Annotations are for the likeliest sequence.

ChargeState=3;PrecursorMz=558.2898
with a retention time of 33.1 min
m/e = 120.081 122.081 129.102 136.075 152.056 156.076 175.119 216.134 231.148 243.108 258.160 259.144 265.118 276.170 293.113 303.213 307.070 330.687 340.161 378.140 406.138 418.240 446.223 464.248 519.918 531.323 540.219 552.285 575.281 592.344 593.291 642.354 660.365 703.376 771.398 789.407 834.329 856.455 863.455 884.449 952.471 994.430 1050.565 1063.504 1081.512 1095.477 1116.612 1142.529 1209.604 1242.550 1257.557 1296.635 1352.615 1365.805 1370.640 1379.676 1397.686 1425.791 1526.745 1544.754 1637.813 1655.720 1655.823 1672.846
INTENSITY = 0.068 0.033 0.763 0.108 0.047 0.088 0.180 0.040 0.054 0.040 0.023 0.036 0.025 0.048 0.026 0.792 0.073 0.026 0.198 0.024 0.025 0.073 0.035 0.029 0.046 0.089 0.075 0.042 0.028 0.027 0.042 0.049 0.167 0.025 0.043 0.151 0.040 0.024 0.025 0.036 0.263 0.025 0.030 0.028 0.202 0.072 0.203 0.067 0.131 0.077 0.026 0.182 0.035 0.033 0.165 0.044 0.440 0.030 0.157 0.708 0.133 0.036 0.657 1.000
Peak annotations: 120.081 [immonium F], 136.075 [immonium Y], 175.119 [y1], 216.134 [SK internal], 258.160 [b2-H2O], 259.144 [b2-NH3], 265.118 [EY-CO internal], 276.170 [b2], 293.113 [EY internal], 303.213 [y2], 330.687 [y5++], 418.240 [y3], 446.223 [TSKE internal], 464.248 [b4], 531.323 [y4], 552.285 [prec-H2O+++], 592.344 [b5], 642.354 [y5-H2O], 660.365 [y5], 703.376 [b6-H2O], 771.398 [y6-H2O], 789.407 [y6], 856.455 [a7], 884.449 [b7], 952.471 [y7], 1063.504 [y8-H2O], 1081.512 [y8], 1142.529 [b9], 1209.604 [y9], 1296.635 [y10], 1370.640 [b11], 1379.676 [y11-H2O], 1397.686 [y11], 1526.745 [y12-H2O], 1544.754 [y12], 1672.846 [prec]
Rank 1: KFTSKEYEEIDKR
Est. probability: 99%
Also possible: none found
Modified residues: none
Intensity explained: 65%
From protein: Phospholipid-transporting ATPase IF (ATP11B, Q9Y2G3)
Organism: Homo sapiens
Precursor neutral mass: 1671.848 Da

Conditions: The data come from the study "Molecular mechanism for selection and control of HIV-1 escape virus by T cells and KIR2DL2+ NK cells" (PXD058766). Species in the dataset: Homo sapiens and Human immunodeficiency virus 1. Peptides analyzed as is, no protease digest. These spectra were measured on Q Exactive HF.